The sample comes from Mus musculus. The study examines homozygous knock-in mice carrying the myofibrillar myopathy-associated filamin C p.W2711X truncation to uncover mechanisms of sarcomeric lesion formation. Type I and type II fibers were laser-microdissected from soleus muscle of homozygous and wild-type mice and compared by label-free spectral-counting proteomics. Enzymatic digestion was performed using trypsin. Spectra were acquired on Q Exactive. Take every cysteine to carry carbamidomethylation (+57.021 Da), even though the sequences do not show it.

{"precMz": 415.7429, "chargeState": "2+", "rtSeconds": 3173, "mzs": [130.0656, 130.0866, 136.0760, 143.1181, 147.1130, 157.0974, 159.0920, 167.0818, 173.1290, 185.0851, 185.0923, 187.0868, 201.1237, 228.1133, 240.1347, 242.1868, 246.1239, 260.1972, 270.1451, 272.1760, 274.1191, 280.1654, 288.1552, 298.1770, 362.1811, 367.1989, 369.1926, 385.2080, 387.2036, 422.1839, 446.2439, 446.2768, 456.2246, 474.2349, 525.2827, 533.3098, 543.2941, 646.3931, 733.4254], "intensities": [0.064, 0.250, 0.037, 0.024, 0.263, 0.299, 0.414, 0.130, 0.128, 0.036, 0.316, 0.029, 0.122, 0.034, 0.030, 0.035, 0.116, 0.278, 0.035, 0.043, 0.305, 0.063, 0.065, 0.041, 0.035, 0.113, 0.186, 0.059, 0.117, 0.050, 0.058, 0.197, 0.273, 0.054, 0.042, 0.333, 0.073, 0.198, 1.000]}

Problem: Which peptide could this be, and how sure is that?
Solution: PSISWLK 99%

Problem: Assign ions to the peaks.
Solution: 147.11 = y1, 260.20 = y2, 446.28 = y3, 533.31 = y4, 646.39 = y5, 733.43 = y6, 185.09 = b2, 298.18 = b3, 385.21 = b4, 130.09 = y1-17, 242.19 = y2-18, 167.08 = b2-18, 280.17 = b3-18, 367.20 = b4-18, 157.10 = a2, 173.13 = SI-28 internal, 201.12 = SI internal, 246.12 = SW-28 internal, 270.15 = SIS-18 internal, 274.12 = SW internal, 288.16 = SIS internal, 369.19 = ISW-18 internal, 387.20 = ISW internal, 474.23 = SISW internal, 159.09 = Imm-W

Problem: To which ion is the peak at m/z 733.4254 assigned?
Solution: Ion: y6. m/z: 733.4254. Corresponds to the last 6 residues (SISWLK), charge 1+.

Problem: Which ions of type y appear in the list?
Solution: y1, y2, y3, y4, y5 and y6.

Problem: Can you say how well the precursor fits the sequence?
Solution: The calculated value is m/z 415.7422, and the resulting error is +1.8 ppm.